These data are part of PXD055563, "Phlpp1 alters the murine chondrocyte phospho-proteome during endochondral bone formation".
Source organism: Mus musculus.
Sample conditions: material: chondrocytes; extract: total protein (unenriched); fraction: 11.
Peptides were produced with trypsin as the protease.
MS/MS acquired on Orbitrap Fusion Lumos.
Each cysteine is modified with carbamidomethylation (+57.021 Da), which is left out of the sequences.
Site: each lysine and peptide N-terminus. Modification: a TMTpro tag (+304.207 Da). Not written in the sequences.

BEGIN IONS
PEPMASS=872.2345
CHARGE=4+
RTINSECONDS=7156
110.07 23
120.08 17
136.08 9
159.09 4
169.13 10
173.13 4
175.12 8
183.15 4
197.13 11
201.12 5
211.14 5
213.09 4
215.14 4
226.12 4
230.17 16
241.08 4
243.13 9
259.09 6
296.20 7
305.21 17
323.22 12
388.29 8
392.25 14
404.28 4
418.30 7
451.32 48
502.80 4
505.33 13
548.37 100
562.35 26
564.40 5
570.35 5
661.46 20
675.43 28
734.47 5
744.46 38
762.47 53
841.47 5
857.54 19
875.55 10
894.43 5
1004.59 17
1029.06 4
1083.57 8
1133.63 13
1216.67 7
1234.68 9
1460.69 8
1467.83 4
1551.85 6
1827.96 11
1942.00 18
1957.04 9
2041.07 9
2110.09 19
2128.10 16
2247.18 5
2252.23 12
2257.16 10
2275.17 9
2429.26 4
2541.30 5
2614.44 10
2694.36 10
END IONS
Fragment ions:
| m/z | ion |
|---|---|
| 548.37 | y2 |
| 762.47 | b5 |
| 451.32 | y1 |
| 744.46 | b5-H2O |
| 675.43 | b4 |
| 562.35 | b3 |
| 110.07 | imm(H) |
| 661.46 | y3 |
| 857.54 | b6-H2O |
| 2110.09 | b17-H2O |
| 1942.00 | b15 |
| 120.08 | imm(F) |
| 305.21 | cleaved tag |
| 1004.59 | b7 |
| 2128.10 | b17 |
| 392.25 | b1 |
| 1133.63 | b8 |
| 505.33 | b2 |
| 2252.23 | y17 |
| 1827.96 | b14 |
| 197.13 | PV internal |
| 2694.36 | b22-H2O |
| 2257.16 | b18-H2O |
| 875.55 | b6 |
| 169.13 | PV-CO internal |
| 2041.07 | b16 |
| 243.13 | LE internal |
| 1957.04 | y14 |
| 2275.17 | b18 |
| 1234.68 | b9 |
| 296.20 | PVV internal |
| 1216.67 | b9-H2O |
| 201.12 | LS internal |
| 2247.18 | a18 |
| 211.14 | LP internal |
| 734.47 | a5 |
| 215.14 | TI internal |
| 183.15 | LP-CO internal |
| 173.13 | LS-CO internal |
Rank 1: SLGLSLEETPVVFENVSFHQATILPK and a sodium ion in place of a proton (+21.982 Da), position not fixed by the fragments (probable, 90%)
Protein match: Fatty acid synthase (Fasn, P19096)
Protein positions: 902-927
Taxon: Mus musculus